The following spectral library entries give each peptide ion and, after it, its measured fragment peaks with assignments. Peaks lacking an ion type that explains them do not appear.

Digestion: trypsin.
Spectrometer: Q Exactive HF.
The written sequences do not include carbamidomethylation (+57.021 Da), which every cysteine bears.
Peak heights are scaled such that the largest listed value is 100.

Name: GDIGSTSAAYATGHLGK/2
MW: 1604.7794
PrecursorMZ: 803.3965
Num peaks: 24
129.102 82 y1-H2O
130.086 26 y1-NH3
136.076 83 imm. Y
145.061 25 a2
147.113 59 y1
171.113 32 internal-IG
186.124 24 y2-H2O
204.135 40 y2
251.151 12 internal-HL
258.145 34 a3
286.140 38 b3
317.219 40 y3
343.162 30 b4
393.178 29 internal-SAAY
454.277 40 y4
511.301 51 y5
612.347 82 y6
683.385 94 y7
846.447 100 y8
899.471 14 y9-H2O
917.487 99 y9
988.516 65 y10
1075.553 82 y11
1176.593 54 y12
Conf.: 0.99

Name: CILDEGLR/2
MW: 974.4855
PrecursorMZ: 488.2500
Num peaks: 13
86.097 91 imm. L/I
102.056 3 imm. E
133.043 17 a1
158.092 5 y1-NH3
175.119 16 y1
199.180 9 internal-IL-CO
227.175 4 internal-IL
246.127 100 a2
274.121 10 b2
345.223 12 y3
474.266 29 y4
589.293 16 y5
702.377 35 y6
Conf.: 0.99

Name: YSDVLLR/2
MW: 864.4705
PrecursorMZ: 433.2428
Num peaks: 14
72.081 15 imm. V
86.097 43 imm. L/I
136.076 100 imm. Y
158.092 3 y1-NH3
175.119 18 y1
223.107 16 a2
251.102 4 b2
271.177 5 y2-NH3
288.203 4 y2
302.134 4 internal-SDV
401.286 7 y3
500.355 14 y4
615.381 14 y5
702.413 12 y6
Conf.: 0.99

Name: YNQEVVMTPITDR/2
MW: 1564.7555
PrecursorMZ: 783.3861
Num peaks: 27
136.075 66 imm. Y
175.118 49 y1
230.113 16 internal-QE-CO
240.097 7 internal-QE-H2O
243.108 16 internal-NQ
258.108 22 internal-QE
261.087 10 b2-NH3
278.113 29 b2
339.164 7 internal-QEV-H2O
357.176 12 internal-QEV
372.152 13 internal-NQE
389.144 13 b3-NH3
391.194 7 y3
406.171 16 b3
471.219 7 internal-NQEV
518.187 14 b4-NH3
535.212 15 b4
584.304 10 y5-NH3
601.329 44 y5
635.825 8 y11-H2O(2+)
702.376 34 y6
833.416 65 y7
932.484 100 y8
1031.551 54 y9
1160.596 31 y10
1271.624 7 y11-NH3
1288.652 10 y11
Conf.: 0.99

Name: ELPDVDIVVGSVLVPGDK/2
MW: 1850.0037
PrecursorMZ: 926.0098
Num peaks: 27
129.102 6 y1-H2O
147.113 5 y1
185.092 4 internal-PD-CO
197.129 4 internal-VP
201.123 4 internal-DI-CO
213.087 34 internal-PD
215.139 13 a2
229.118 5 internal-DI
243.133 5 b2
244.129 4 y2-H2O
262.140 5 y2
270.108 9 internal-PGD
312.155 16 internal-PDV
319.160 8 y3
328.187 5 internal-VDI
357.214 6 internal-GSVL
398.202 6 y4-H2O
416.213 100 y4
427.182 47 internal-PDVD
515.283 9 y5
540.265 16 internal-PDVDI
628.368 4 y6
639.332 9 internal-PDVDIV
651.296 5 b6-H2O
871.489 11 y9
970.560 8 y10
1069.622 6 y11
Conf.: 0.99